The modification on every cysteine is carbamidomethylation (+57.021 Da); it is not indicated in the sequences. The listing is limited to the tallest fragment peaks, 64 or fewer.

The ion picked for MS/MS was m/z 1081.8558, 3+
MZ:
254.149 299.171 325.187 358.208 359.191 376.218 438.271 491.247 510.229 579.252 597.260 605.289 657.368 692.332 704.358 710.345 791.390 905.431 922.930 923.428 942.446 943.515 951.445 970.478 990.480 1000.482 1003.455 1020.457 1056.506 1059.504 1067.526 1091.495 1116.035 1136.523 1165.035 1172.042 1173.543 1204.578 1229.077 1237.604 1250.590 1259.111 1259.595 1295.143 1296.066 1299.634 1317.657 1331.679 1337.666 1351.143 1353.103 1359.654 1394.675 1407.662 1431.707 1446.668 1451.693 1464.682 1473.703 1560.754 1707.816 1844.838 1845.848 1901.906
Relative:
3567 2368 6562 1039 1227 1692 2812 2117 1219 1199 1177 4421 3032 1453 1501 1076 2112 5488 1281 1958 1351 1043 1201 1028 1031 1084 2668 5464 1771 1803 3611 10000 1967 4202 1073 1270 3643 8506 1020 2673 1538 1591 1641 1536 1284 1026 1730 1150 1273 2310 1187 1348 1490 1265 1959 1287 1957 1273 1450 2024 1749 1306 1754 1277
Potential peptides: {"GQINNSIK(+43.01)DLTDGHFENILADNSVNDQTK": "near certain, 98%"}
PTMs: carbamylation on K8
Formula: C135H215N41O52
Matched intensity: 54%
Protein's organism: Homo sapiens
Residues whose order the peaks leave open: G1-I3, N4-I7, L10-D12, Q27-K29
Peaks accounted for:
y3 376.218
y4 491.247
y5 605.289
y6 704.358
y7 791.390
y8 905.431
y9 1020.457
y10 1091.495
y11 1204.578
y12 1317.657
y13 1431.707
y14 1560.754
y15 1707.816
y16^2 922.930
y17 1901.906
y17^2 951.445
y20^2 1116.035
y21^2 1173.543
y22^2 1259.111
b3 299.171
y3-H2O 358.208
y3-NH3 359.191
y17-H2O^2 942.446
y21-NH3^2 1165.035
y22-NH3^2 1250.590
y25-NH3^2 1407.662
y26-NH3^2 1464.682
b5-NH3 510.229
b6-NH3 597.260
b7-NH3 710.345
y16^2 13C 923.428

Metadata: The origin of the sample is Homo sapiens. The sample: strain: LoVo. For digestion, trypsin was used. The data were collected using HCD fragmentation.